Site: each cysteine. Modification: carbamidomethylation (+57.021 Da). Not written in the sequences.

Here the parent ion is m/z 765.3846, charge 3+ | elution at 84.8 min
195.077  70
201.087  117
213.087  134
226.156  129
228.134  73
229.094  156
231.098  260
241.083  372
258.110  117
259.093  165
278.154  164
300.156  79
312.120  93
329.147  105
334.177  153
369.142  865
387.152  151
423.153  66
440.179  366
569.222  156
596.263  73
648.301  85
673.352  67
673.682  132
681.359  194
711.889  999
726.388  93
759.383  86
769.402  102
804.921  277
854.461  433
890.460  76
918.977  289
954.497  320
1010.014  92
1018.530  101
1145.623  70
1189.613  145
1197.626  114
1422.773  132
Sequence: EEQAEVADPKDLDKTSFLMK
Certainty: 99%
Molecular formula: C99H160N24O36S
Mass error: +7.5 ppm
Backbone bonds with an ion: 10 of 19
Ion assignments: 278.154 is y2 | 726.388 is y6 | 1197.626 is y10 | 1422.773 is y12 | 711.889 is y12++ | 769.402 is y13++ | 804.921 is y14++ | 854.461 is y15++ | 918.977 is y16++ | 954.497 is y17++ | 1018.530 is y18++ | 259.093 is b2 | 387.152 is b3 | 1010.014 is y18-NH3++ | 241.083 is b2-H2O | 369.142 is b3-H2O | 440.179 is b4-H2O | 569.222 is b5-H2O | 231.098 is a2 | 759.383 is precursor-H2O+++ | 201.087 is AE internal | 213.087 is DP internal | 226.156 is PK internal | 258.110 is EQ internal | 300.156 is AEV internal | 329.147 is EQA internal

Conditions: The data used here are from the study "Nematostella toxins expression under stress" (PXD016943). Sample source (organism): Nematostella vectensis. The sample: material: whole polyps (3 females pooled); strain: North Carolina population; treatment: control (20 °C, normal conditions). The protease here was trypsin. Instrument used: Q Exactive. Fragmentation used: HCD.